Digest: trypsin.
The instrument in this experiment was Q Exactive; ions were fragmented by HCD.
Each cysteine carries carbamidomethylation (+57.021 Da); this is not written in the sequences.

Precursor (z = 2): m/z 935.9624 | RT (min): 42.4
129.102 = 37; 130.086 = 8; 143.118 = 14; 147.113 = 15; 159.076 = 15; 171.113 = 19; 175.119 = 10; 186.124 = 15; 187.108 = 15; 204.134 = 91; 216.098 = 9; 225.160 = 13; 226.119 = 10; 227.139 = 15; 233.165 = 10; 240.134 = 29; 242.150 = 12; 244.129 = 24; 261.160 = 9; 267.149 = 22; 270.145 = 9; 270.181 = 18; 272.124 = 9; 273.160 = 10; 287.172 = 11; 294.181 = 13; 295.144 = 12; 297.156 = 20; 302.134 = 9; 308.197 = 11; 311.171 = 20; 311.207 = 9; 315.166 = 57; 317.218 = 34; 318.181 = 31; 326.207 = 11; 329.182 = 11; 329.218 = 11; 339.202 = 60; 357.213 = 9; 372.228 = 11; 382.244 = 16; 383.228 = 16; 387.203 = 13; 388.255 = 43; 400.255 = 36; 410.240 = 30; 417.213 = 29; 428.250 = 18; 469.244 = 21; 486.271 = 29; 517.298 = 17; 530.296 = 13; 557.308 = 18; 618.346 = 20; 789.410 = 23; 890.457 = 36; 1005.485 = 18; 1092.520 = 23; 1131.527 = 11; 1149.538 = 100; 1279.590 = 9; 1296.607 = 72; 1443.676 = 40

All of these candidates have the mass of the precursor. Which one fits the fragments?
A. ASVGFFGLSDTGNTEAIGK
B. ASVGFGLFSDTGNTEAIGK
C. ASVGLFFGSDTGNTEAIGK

Which one? C, ASVGLFFGSDTGNTEAIGK.

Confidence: near certain
Peaks accounted for: 147.113 y1+; 204.134 y2+; 317.218 y3+; 388.255 y4+; 517.298 y5+; 618.346 y6+; 789.410 y8+; 890.457 y9+; 1005.485 y10+; 1092.520 y11+; 1149.538 y12+; 1296.607 y13+; 1443.676 y14+; 159.076 b2+; 315.166 b4+; 428.250 b5+; 129.102 y1-H2O+; 130.086 y1-NH3+; 186.124 y2-H2O+; 187.108 y2-NH3+; 1131.527 y12-H2O+; 1279.590 y13-NH3+; 240.134 b3-H2O+; 297.156 b4-H2O+; 410.240 b5-H2O+; 557.308 b6-H2O+; 287.172 a4+; 400.255 a5+; 143.118 int. GL-CO; 171.113 int. GL; 216.098 int. NT; 226.119 int. SVG-H2O; 233.165 int. LF-CO; 242.150 int. AIG; 244.129 int. SVG; 261.160 int. LF; 267.149 int. FF-CO; 270.181 int. VGL; 295.144 int. FF; 302.134 int. TEA; 318.181 int. GLF; 357.213 int. SVGL